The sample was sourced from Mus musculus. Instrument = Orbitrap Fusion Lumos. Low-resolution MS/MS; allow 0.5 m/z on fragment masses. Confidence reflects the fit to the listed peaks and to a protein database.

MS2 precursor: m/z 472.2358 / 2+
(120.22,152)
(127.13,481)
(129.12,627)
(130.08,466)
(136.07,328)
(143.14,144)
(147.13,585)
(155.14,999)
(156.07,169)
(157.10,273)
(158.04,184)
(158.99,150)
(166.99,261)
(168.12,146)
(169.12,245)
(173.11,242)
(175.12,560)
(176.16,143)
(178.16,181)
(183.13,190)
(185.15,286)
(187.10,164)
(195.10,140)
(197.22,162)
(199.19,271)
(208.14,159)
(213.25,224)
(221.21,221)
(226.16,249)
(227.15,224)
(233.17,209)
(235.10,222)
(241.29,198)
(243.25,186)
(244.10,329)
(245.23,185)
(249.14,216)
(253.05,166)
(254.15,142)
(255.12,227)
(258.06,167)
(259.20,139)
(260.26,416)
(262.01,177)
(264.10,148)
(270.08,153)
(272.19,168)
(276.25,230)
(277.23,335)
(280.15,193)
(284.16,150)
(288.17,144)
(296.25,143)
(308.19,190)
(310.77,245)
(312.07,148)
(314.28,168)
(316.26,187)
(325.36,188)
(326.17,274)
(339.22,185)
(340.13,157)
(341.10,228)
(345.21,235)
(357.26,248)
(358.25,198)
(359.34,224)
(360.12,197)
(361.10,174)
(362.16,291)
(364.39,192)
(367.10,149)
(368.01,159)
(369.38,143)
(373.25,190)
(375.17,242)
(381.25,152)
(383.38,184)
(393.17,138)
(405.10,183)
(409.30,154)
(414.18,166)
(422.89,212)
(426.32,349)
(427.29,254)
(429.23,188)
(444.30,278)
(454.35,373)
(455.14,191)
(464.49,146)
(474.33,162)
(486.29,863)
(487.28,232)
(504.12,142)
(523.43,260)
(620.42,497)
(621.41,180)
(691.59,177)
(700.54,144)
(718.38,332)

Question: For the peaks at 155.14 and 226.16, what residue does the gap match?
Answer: Delta = 71.02; match: alanine (A) (residue mass 71.04).

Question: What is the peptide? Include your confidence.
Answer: GPAPPS(ph)PLK - confident, 99%

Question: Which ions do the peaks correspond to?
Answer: y1+ at 147.13, y2+ at 260.26, y3+ at 357.26, y6+ at 718.38, b2+ at 155.14, b3+ at 226.16, y1-H2O+ at 129.12, y2-NH3+ at 243.25, y3-H2O+ at 339.22, y4-H3PO4+ at 426.32, y6-H3PO4+ at 620.42, b3-H2O+ at 208.14, a2+ at 127.13

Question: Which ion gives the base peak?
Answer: m/z: 155.14 | Ion: b2+ | Description: the first 2 residues (GP), charge 1+

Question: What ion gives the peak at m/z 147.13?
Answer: m/z 147.13 = y1+; the last residue (K), charge 1+.

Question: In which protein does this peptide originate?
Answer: Solute carrier family 41 member 1 (Slc41a1, Q8BJA2), residues 83 to 91.